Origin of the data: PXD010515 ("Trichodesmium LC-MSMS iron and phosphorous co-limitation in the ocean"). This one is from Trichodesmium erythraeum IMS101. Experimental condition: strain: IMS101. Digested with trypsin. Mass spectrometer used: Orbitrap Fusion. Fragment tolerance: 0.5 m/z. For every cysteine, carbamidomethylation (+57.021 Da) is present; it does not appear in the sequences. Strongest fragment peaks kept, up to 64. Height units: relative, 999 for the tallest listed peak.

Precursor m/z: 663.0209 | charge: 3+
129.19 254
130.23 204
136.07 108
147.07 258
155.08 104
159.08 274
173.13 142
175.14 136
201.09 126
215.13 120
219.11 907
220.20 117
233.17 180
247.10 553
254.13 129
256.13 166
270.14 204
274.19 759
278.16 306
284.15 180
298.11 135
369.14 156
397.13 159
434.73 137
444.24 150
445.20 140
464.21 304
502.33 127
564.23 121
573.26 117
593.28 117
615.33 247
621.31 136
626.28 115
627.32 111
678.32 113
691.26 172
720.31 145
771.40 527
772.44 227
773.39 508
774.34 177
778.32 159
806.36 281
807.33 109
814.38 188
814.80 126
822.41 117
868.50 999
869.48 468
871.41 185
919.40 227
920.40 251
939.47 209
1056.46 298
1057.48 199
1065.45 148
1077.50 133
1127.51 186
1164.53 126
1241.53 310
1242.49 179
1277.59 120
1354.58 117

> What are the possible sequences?
1. VFISSVINAHIDQVWMK (0.99)

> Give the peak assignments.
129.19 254 ?
130.23 204 ?
136.07 108 ?
147.07 258 y1
155.08 104 ?
159.08 274 imm(W)
173.13 142 ?
175.14 136 ?
201.09 126 ?
215.13 120 ?
219.11 907 a2
220.20 117 ?
233.17 180 ?
247.10 553 b2
254.13 129 ?
256.13 166 ?
270.14 204 ?
274.19 759 ?
278.16 306 y2
284.15 180 ?
298.11 135 ?
369.14 156 ?
397.13 159 ?
434.73 137 ?
444.24 150 ?
445.20 140 ?
464.21 304 y3
502.33 127 ?
564.23 121 y9^2
573.26 117 ?
593.28 117 ?
615.33 247 b6-18
621.31 136 y10^2
626.28 115 ?
627.32 111 ?
678.32 113 y11^2
691.26 172 y5
720.31 145 ?
771.40 527 ?
772.44 227 ?
773.39 508 ?
774.34 177 ?
778.32 159 ?
806.36 281 y6
807.33 109 y6 13C
814.38 188 y14^2
814.80 126 ?
822.41 117 ?
868.50 999 ?
869.48 468 ?
871.41 185 y15^2
919.40 227 y7
920.40 251 ?
939.47 209 ?
1056.46 298 y8
1057.48 199 y8 13C
1065.45 148 ?
1077.50 133 ?
1127.51 186 y9
1164.53 126 ?
1241.53 310 y10
1242.49 179 y10 13C
1277.59 120 ?
1354.58 117 y11

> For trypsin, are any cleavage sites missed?
No, none.

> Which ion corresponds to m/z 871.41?
That peak, m/z 871.41, is y15^2: the last 15 residues (ISSVINAHIDQVWMK), charge 2+.